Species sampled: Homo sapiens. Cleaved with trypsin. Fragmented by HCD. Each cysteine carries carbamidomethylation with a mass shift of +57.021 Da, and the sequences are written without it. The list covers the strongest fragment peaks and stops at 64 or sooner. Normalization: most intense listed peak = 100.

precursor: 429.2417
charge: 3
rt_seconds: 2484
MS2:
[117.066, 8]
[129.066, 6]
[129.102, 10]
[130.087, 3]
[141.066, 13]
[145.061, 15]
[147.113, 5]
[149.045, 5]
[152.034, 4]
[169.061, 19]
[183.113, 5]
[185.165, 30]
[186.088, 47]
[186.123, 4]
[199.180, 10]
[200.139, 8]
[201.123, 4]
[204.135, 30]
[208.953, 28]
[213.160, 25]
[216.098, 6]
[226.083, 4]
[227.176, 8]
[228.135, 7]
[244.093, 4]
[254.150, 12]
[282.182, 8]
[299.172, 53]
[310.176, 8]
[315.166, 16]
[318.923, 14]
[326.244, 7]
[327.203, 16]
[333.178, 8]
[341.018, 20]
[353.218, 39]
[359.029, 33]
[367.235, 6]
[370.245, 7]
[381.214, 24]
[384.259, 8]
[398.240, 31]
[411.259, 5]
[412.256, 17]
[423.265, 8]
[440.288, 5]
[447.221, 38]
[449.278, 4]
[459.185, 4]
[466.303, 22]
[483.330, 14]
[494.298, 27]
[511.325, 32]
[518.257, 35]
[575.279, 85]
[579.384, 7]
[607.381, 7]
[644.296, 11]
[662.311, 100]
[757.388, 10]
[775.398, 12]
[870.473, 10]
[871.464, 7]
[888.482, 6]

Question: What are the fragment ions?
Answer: 117.066 (int SG-CO), 129.066 (int GA), 129.102 (y1-H2O), 130.087 (y1-NH3), 145.061 (int SG), 147.113 (y1), 169.061 (b2-NH3), 183.113 (int LS-H2O), 185.165 (int LV-CO), 186.088 (b2), 186.123 (y2-H2O), 199.180 (int LL-CO), 200.139 (int NL-CO), 201.123 (int LS), 204.135 (y2), 213.160 (int LV), 216.098 (int SGA), 226.083 (int NE-H2O), 227.176 (int LL), 228.135 (int NL), 244.093 (int NE), 299.172 (b3), 315.166 (y3-H2O), 326.244 (int LVL), 327.203 (int NLV), 333.178 (y3), 370.245 (a4), 381.214 (b4-NH3), 398.240 (b4), 440.288 (int NLVL), 447.221 (y4), 483.330 (a5), 494.298 (b5-NH3), 511.325 (b5), 518.257 (y5), 575.279 (y6), 607.381 (b6-NH3), 644.296 (y7-H2O), 662.311 (y7), 757.388 (y8-H2O), 775.398 (y8), 870.473 (y9-H2O), 888.482 (y9)

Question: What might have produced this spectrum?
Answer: ANLVLLSGANEGK
Confidence in the match: 0.99

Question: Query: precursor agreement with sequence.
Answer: The expected m/z is 429.2419, making the error -0.4 ppm.

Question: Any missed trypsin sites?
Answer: No.

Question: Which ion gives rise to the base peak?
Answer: Ion: y7. m/z: 662.311. Corresponds to the last 7 residues (SGANEGK), charge 1+.

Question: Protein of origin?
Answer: Nardilysin (NRDC, O43847), residues 607 to 619.